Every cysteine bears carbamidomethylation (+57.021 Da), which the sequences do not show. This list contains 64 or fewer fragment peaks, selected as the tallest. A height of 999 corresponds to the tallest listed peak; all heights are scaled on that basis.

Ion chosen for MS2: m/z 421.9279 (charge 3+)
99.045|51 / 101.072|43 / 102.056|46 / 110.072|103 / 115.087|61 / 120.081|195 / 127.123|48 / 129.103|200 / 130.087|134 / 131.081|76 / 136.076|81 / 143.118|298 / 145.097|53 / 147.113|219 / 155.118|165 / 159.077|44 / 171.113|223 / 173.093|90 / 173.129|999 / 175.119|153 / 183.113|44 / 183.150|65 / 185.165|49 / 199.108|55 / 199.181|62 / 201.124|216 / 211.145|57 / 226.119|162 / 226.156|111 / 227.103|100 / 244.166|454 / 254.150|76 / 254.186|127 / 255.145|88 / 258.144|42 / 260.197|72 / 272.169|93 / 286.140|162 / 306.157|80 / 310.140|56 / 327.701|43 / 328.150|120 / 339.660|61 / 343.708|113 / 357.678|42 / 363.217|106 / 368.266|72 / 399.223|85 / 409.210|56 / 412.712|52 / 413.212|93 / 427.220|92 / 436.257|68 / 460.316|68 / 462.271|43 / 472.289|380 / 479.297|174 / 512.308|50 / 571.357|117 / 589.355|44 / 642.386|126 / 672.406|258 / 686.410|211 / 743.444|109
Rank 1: (+26)-KVPQVPETVLK (0.85)
Monoisotopic mass: 1262.7598 Da; Explained intensity: 21%; Bond coverage: 8 of 10; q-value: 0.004; Source protein: Large ribosomal subunit protein uL30 (rpl-7, O01802); Location: 6-16; Organism: Caenorhabditis elegans; Precursor neutral mass: 1262.762 Da; Stretches of unproven order: P3-Q4, T8-V9
Marked peaks: y1 = 147.11, y6 = 686.41, y1-H2O = 129.10, b4 = 479.30, b1 = 155.12, y1-NH3 = 130.09, b2 = 254.19, y6++ = 343.71, y2 = 260.20, y4 = 460.32, a1 = 127.12, Imm-E = 102.06, y5 = 589.36, Imm-Q = 101.07, b4-NH3 = 462.27

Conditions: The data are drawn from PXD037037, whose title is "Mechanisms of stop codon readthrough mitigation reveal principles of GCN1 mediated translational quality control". Organisms in this study: Caenorhabditis elegans and Homo sapiens. Proteolysis was carried out with trypsin. Acquisition details: instrument Q Exactive HF, fragmentation HCD.